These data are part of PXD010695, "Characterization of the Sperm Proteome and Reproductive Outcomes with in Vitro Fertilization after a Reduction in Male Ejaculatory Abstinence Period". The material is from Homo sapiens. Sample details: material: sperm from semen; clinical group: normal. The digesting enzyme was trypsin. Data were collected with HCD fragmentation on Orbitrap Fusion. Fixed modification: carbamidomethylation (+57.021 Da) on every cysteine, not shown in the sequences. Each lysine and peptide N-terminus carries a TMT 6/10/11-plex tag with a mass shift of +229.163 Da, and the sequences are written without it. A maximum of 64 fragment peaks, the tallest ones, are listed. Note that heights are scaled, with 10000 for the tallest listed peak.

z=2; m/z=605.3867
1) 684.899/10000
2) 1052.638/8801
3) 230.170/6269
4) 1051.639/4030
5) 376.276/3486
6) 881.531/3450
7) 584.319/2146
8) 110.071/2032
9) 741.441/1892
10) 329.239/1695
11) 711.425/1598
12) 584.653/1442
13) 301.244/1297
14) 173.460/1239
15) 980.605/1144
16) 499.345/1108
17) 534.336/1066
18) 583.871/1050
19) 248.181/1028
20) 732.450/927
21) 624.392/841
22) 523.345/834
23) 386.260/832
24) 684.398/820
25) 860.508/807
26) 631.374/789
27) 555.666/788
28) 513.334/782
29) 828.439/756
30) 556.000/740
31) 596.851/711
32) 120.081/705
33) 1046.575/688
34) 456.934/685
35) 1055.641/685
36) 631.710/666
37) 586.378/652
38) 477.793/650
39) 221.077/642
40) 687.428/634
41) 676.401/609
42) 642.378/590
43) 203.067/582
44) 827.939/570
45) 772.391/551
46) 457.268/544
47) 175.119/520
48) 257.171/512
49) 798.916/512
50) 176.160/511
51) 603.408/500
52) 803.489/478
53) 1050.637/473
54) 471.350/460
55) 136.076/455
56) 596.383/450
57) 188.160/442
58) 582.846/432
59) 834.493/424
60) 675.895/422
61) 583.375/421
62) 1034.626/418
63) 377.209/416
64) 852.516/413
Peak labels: 120.081 [immonium F] | 230.170 [whole tag] | 301.244 [a1] | 329.239 [b1] | 376.276 [y1] | 386.260 [b2] | 471.350 [a3] | 499.345 [b3] | 523.345 [y2] | 586.378 [b4] | 596.383 [prec-H2O++] | 624.392 [y3] | 687.428 [b5] | 711.425 [y4] | 834.493 [b6] | 881.531 [y6]
Possible identities:
#1 VGLSTFK [99%]
Formula: C51[13C]8H98N10[15N]2O14
Monoisotopic mass: 1208.7535 Da
Matched intensity: 30%
Backbone bonds with an ion: 6 of 6
Taxon: Homo sapiens